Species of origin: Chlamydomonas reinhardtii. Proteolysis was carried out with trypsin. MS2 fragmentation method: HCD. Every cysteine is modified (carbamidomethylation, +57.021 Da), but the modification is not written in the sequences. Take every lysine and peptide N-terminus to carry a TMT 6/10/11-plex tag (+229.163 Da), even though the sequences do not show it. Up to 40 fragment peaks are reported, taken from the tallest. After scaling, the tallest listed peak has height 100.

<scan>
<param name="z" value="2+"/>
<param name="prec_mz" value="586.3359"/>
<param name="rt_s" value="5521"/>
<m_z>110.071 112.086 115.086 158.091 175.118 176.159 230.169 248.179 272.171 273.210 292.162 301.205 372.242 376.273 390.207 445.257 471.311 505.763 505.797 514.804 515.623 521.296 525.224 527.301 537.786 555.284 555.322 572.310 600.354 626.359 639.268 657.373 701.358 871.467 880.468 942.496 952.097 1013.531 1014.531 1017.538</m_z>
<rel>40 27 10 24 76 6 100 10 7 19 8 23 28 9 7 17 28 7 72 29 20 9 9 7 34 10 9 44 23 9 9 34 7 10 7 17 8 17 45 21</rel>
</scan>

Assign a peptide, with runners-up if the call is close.
AAVEGPGSVR
Match confidence: 99%

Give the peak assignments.
112.086 (R-NH3 immonium), 158.091 (y1-NH3), 175.118 (y1), 230.169 (tag ion), 273.210 (a1), 301.205 (b1), 372.242 (b2), 471.311 (b3), 555.284 (y6-NH3), 572.310 (y6), 600.354 (b4), 657.373 (b5), 701.358 (y7), 871.467 (y9), 880.468 (b8-H2O)